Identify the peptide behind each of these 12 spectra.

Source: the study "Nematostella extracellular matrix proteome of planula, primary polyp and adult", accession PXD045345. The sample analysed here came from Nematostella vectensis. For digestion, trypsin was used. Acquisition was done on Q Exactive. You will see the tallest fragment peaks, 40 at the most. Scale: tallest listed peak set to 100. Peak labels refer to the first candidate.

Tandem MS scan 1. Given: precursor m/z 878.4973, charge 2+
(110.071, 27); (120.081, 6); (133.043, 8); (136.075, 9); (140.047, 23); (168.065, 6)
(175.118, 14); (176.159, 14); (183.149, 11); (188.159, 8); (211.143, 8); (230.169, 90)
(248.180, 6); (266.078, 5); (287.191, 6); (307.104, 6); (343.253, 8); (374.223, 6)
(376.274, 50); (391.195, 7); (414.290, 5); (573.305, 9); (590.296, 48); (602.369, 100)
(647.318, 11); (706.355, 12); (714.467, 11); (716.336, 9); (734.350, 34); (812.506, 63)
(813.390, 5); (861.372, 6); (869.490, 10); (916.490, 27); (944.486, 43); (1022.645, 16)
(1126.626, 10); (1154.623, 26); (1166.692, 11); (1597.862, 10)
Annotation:
m/z 376.274: y1
m/z 602.369: y3
m/z 812.506: y5
m/z 1022.645: y7
m/z 1166.692: y9
m/z 287.191: b1
m/z 374.223: b2
m/z 590.296: b4
m/z 647.318: b5
m/z 734.350: b6
m/z 944.486: b8
m/z 1154.623: b10
m/z 716.336: b6-H2O
m/z 813.390: b7-H2O
m/z 706.355: a6
m/z 916.490: a8
m/z 1126.626: a10
m/z 869.490: p-H2O++
m/z 183.149: int. PI-CO
m/z 211.143: int. PI
m/z 230.169: cleaved tag
Proposed peptides:
1) (+229.16)-GSTDGSPIPLPEK(+229.16) (99%)
Intensity explained: 76%

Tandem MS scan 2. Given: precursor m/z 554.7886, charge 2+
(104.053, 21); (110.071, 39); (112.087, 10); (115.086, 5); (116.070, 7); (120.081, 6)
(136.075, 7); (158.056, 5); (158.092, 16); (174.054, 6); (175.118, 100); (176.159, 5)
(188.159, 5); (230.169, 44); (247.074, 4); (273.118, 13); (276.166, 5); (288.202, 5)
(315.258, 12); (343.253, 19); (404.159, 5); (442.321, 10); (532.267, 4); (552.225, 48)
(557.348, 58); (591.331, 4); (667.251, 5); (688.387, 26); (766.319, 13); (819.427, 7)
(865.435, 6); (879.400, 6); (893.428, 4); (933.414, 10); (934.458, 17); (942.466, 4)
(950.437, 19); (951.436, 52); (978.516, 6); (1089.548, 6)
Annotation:
m/z 175.118: y1
m/z 552.225: y4
m/z 667.251: y5
m/z 766.319: y6
m/z 343.253: b1
m/z 442.321: b2
m/z 557.348: b3
m/z 688.387: b4
m/z 819.427: b5
m/z 934.458: b6
m/z 158.092: y1-NH3
m/z 273.118: y2-NH3
m/z 404.159: y3-NH3
m/z 315.258: a1
m/z 247.074: int. DM
m/z 104.053: imm(M)
m/z 112.087: imm(R-NH3)
m/z 230.169: cleaved tag
Proposed peptides:
1) (+229.16)-LVDMMDR (99%)
Intensity explained: 67%

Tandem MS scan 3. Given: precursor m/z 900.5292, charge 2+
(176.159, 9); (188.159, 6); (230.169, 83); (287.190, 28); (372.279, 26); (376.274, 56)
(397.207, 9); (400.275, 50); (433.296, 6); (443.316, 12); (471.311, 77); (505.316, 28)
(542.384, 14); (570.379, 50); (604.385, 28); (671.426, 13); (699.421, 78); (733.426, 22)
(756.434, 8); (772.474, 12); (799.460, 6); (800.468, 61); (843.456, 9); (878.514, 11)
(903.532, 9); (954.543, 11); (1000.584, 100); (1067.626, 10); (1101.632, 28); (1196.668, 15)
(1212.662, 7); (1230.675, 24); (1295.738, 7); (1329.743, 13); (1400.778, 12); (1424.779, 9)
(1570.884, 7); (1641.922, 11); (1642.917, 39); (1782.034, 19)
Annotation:
m/z 376.274: y1
m/z 505.316: y2
m/z 604.385: y3
m/z 733.426: y4
m/z 903.532: y6
m/z 1000.584: y7
m/z 1101.632: y8
m/z 1230.675: y9
m/z 1329.743: y10
m/z 1400.778: y11
m/z 287.190: b1
m/z 400.275: b2
m/z 471.311: b3
m/z 570.379: b4
m/z 699.421: b5
m/z 800.468: b6
m/z 954.543: b8
m/z 1067.626: b9
m/z 1196.668: b10
m/z 1295.738: b11
m/z 1424.779: b12
m/z 1212.662: y9-H2O
m/z 372.279: a2
m/z 443.316: a3
m/z 542.384: a4
m/z 671.426: a5
m/z 772.474: a6
m/z 397.207: int. PGIE
m/z 230.169: cleaved tag
Proposed peptides:
1) (+229.16)-GLAVETPGIEVEK(+229.16) (99%)
Intensity explained: 87%

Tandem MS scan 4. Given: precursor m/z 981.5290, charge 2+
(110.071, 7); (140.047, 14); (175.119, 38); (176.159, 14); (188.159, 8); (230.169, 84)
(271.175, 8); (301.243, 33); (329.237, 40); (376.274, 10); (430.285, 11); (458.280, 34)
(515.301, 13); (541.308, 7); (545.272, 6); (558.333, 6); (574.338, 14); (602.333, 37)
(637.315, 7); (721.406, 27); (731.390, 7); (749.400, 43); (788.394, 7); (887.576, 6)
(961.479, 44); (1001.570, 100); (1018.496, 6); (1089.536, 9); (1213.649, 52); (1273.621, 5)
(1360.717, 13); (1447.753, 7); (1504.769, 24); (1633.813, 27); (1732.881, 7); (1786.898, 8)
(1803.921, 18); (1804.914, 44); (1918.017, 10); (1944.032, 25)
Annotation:
m/z 175.119: y1
m/z 558.333: y5
m/z 1001.570: y10
m/z 1213.649: y12
m/z 1360.717: y13
m/z 1447.753: y14
m/z 1504.769: y15
m/z 1633.813: y16
m/z 329.237: b1
m/z 458.280: b2
m/z 515.301: b3
m/z 602.333: b4
m/z 749.400: b5
m/z 961.479: b7
m/z 1018.496: b8
m/z 1089.536: b9
m/z 271.175: y2-NH3
m/z 541.308: y5-NH3
m/z 731.390: b5-H2O
m/z 1273.621: b11-H2O
m/z 301.243: a1
m/z 430.285: a2
m/z 574.338: a4
m/z 721.406: a5
m/z 230.169: cleaved tag
Proposed peptides:
1) (+229.16)-VEGSFPDGATTINGVLR (99%)
Intensity explained: 78%

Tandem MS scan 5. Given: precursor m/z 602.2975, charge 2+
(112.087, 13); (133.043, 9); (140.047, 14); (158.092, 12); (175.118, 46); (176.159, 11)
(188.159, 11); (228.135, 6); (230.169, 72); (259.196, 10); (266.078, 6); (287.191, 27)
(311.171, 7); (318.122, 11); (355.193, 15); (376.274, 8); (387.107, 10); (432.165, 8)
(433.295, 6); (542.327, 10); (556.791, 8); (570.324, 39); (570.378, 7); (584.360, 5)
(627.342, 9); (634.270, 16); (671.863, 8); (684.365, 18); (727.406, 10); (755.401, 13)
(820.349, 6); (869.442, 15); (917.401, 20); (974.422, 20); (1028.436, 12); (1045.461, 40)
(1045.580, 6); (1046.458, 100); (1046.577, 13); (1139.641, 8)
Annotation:
m/z 175.118: y1
m/z 634.270: y6
m/z 820.349: y7
m/z 917.401: y8
m/z 287.191: b1
m/z 570.324: b3
m/z 627.342: b4
m/z 684.365: b5
m/z 755.401: b6
m/z 869.442: b7
m/z 158.092: y1-NH3
m/z 318.122: y2-NH3
m/z 432.165: y3-NH3
m/z 259.196: a1
m/z 542.327: a3
m/z 727.406: a6
m/z 112.087: imm(R-NH3)
m/z 133.043: imm(C(cam))
m/z 230.169: cleaved tag
Proposed peptides:
1) (+229.16)-GPWGGANC(+57.02)R (99%)
Intensity explained: 53%

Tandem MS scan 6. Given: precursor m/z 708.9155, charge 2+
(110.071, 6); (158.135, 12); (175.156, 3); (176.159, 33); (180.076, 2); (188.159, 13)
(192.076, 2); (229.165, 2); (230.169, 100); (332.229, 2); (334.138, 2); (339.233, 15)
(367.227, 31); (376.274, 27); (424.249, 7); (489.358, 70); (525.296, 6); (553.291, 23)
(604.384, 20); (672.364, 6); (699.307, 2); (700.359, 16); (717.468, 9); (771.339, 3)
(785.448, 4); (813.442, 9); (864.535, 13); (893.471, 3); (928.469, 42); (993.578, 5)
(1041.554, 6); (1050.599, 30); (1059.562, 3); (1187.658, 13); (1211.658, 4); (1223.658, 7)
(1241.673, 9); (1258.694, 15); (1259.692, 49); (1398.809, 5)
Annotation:
m/z 376.274: y1
m/z 489.358: y2
m/z 604.384: y3
m/z 717.468: y4
m/z 864.535: y5
m/z 993.578: y6
m/z 1050.599: y7
m/z 367.227: b1
m/z 424.249: b2
m/z 553.291: b3
m/z 700.359: b4
m/z 813.442: b5
m/z 928.469: b6
m/z 1041.554: b7
m/z 339.233: a1
m/z 525.296: a3
m/z 672.364: a4
m/z 785.448: a5
m/z 334.138: int. GEF
m/z 110.071: imm(H)
m/z 230.169: cleaved tag
Proposed peptides:
1) (+229.16)-HGEFIDLK(+229.16) (99%)
Intensity explained: 71%

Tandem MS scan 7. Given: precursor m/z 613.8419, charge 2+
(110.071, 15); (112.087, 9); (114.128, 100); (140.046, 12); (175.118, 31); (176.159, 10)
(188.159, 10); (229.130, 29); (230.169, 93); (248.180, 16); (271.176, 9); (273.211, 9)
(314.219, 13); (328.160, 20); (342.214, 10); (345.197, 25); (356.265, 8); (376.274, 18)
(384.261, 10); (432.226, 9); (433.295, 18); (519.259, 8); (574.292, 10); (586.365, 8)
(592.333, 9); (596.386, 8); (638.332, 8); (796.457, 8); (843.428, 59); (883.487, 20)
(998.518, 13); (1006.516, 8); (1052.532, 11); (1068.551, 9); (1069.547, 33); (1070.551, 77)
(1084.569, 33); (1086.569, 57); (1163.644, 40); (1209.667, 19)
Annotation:
m/z 376.274: y1
m/z 433.295: y2
m/z 345.197: b1
m/z 432.226: b2
m/z 519.259: b3
m/z 230.169: cleaved tag
Proposed peptides:
1) (+229.16)-DSSFQGK(+229.16) (90%)
Intensity explained: 19%

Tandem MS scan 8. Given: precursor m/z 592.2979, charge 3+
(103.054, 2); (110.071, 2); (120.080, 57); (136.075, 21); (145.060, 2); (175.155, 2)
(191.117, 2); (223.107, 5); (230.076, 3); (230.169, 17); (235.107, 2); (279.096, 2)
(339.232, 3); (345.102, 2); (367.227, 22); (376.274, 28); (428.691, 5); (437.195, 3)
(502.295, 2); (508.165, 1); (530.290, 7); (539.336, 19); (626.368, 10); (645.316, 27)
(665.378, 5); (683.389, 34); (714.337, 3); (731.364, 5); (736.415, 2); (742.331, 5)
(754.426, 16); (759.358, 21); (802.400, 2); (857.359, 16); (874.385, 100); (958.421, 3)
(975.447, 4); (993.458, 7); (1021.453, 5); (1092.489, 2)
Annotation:
m/z 376.274: y1
m/z 539.336: y2
m/z 626.368: y3
m/z 683.389: y4
m/z 754.426: y5
m/z 367.227: b1
m/z 530.290: b2
m/z 645.316: b3
m/z 759.358: b4
m/z 874.385: b5
m/z 1021.453: b6
m/z 1092.489: b7
m/z 665.378: y4-H2O
m/z 736.415: y5-H2O
m/z 742.331: b4-NH3
m/z 857.359: b5-NH3
m/z 428.691: b5-H2O++
m/z 339.232: a1
m/z 502.295: a2
m/z 731.364: a4
m/z 993.458: a6
m/z 145.060: int. GS
m/z 230.076: int. DN
m/z 279.096: int. YD
m/z 345.102: int. DND
m/z 508.165: int. YDND
m/z 110.071: imm(H)
m/z 120.080: imm(F)
m/z 136.075: imm(Y)
m/z 230.169: cleaved tag
Proposed peptides:
1) (+229.16)-HYDNDFAGSYK(+229.16) (99%)
Intensity explained: 94%

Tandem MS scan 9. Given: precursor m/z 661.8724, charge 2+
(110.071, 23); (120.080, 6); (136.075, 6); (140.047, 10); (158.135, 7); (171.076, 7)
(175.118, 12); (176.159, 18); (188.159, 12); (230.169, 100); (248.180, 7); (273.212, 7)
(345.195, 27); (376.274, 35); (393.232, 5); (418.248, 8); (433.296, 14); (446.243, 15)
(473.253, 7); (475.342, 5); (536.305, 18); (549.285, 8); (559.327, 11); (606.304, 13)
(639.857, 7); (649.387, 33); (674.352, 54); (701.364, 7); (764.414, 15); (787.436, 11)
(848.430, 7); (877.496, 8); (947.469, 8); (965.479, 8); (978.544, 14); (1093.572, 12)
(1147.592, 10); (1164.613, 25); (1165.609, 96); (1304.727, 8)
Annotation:
m/z 376.274: y1
m/z 536.305: y2
m/z 649.387: y3
m/z 764.414: y4
m/z 877.496: y5
m/z 978.544: y6
m/z 345.195: b1
m/z 446.243: b2
m/z 559.327: b3
m/z 674.352: b4
m/z 787.436: b5
m/z 947.469: b6
m/z 418.248: a2
m/z 230.169: cleaved tag
Proposed peptides:
1) (+229.16)-DTLDLC(+57.02)K(+229.16) (99%)
Intensity explained: 51%

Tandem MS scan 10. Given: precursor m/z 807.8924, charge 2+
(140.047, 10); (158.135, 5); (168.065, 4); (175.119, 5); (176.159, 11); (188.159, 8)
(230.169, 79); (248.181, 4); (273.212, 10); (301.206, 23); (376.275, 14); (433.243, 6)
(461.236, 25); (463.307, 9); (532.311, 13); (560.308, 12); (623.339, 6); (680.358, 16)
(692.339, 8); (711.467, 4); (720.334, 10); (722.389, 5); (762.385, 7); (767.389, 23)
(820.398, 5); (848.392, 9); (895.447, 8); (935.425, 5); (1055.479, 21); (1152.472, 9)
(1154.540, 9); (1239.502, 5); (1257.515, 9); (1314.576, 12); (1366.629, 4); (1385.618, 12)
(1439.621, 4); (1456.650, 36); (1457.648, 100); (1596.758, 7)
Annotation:
m/z 376.275: y1
m/z 463.307: y2
m/z 623.339: y3
m/z 680.358: y4
m/z 767.389: y5
m/z 895.447: y6
m/z 1055.479: y7
m/z 1154.540: y8
m/z 1314.576: y9
m/z 301.206: b1
m/z 461.236: b2
m/z 560.308: b3
m/z 720.334: b4
m/z 848.392: b5
m/z 935.425: b6
m/z 1152.472: b8
m/z 1239.502: b9
m/z 273.212: a1
m/z 433.243: a2
m/z 532.311: a3
m/z 692.339: a4
m/z 820.398: a5
m/z 230.169: cleaved tag
Proposed peptides:
1) (+229.16)-AC(+57.02)VC(+57.02)QSGC(+57.02)SK(+229.16) (99%)
Intensity explained: 59%

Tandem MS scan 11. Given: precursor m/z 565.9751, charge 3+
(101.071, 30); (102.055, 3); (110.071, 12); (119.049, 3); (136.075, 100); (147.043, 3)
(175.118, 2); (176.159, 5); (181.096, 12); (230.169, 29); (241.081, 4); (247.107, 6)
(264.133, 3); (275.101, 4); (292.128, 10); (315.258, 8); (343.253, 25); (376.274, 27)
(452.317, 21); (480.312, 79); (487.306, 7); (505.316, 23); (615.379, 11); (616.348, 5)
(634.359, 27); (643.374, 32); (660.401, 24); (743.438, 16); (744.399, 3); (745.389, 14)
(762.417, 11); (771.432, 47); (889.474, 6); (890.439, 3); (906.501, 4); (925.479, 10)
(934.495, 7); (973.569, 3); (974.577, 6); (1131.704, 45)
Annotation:
m/z 376.274: y1
m/z 505.316: y2
m/z 634.359: y3
m/z 762.417: y4
m/z 925.479: y5
m/z 343.253: b1
m/z 480.312: b2
m/z 643.374: b3
m/z 771.432: b4
m/z 934.495: b5
m/z 487.306: y2-H2O
m/z 616.348: y3-H2O
m/z 744.399: y4-H2O
m/z 745.389: y4-NH3
m/z 315.258: a1
m/z 452.317: a2
m/z 615.379: a3
m/z 743.438: a4
m/z 906.501: a5
m/z 264.133: int. YQ-CO
m/z 292.128: int. YQ
m/z 101.071: imm(Q)
m/z 102.055: imm(E)
m/z 110.071: imm(H)
m/z 136.075: imm(Y)
m/z 230.169: cleaved tag
Proposed peptides:
1) (+229.16)-LHYQYQEEK(+229.16) (99%)
Intensity explained: 82%

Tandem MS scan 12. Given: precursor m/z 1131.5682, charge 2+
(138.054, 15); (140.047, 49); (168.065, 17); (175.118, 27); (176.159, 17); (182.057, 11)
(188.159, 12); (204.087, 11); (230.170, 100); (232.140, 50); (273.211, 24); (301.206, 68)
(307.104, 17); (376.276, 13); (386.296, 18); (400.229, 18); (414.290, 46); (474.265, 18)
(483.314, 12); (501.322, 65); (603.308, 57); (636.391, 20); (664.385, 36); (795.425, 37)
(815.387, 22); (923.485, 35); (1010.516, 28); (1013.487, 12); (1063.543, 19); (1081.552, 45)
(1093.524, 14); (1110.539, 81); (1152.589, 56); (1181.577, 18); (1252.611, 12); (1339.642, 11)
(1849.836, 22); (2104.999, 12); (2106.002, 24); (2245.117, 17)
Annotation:
m/z 175.118: y1
m/z 232.140: y2
m/z 474.265: y4
m/z 603.308: y5
m/z 815.387: y7
m/z 1013.487: y9
m/z 1110.539: y10
m/z 1181.577: y11
m/z 1252.611: y12
m/z 1339.642: y13
m/z 301.206: b1
m/z 414.290: b2
m/z 501.322: b3
m/z 664.385: b4
m/z 795.425: b5
m/z 923.485: b6
m/z 1010.516: b7
m/z 1081.552: b8
m/z 1152.589: b9
m/z 483.314: b3-H2O
m/z 1063.543: b8-H2O
m/z 273.211: a1
m/z 386.296: a2
m/z 636.391: a4
m/z 230.170: cleaved tag
Proposed peptides:
1) (+229.16)-ALSYMQSAAPPTPDEIEGR (99%)
Intensity explained: 77%